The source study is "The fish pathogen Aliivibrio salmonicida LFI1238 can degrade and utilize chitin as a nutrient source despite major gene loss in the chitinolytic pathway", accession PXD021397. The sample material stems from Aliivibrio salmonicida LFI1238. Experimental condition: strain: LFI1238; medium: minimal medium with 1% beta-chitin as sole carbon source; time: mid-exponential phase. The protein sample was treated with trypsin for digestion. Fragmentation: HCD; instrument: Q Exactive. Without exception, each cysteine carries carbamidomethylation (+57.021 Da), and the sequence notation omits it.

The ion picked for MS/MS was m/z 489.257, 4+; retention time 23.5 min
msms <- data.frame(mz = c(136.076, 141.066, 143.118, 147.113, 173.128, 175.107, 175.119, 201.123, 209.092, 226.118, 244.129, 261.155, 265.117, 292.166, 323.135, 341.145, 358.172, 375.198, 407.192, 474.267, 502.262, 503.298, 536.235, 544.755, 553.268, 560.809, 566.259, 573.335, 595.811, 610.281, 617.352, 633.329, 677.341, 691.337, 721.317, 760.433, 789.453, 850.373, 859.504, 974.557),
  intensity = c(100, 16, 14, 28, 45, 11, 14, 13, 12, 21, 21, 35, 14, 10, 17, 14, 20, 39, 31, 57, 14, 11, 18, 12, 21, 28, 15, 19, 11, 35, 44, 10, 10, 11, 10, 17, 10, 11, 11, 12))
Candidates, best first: {"KYDEGQLDRLYVVNNK": "99%"}
Calculated mass: 1952.9956 Da
Protein: ATP synthase gamma chain (atpG, B6EHG5)
Taxon: Aliivibrio salmonicida
Peak assignments: [(136.076, "immonium Y"), (147.113, "y1"), (244.129, "y2-NH3"), (261.155, "y2"), (292.166, "b2"), (358.172, "y3-NH3"), (375.198, "y3"), (407.192, "b3"), (474.267, "y4"), (503.298, "y8^2+"), (536.235, "b4"), (544.755, "b9-NH3^2+"), (553.268, "b9^2+"), (560.809, "y9^2+"), (573.335, "y5"), (617.352, "y10^2+"), (691.337, "b11^2+"), (721.317, "b6")]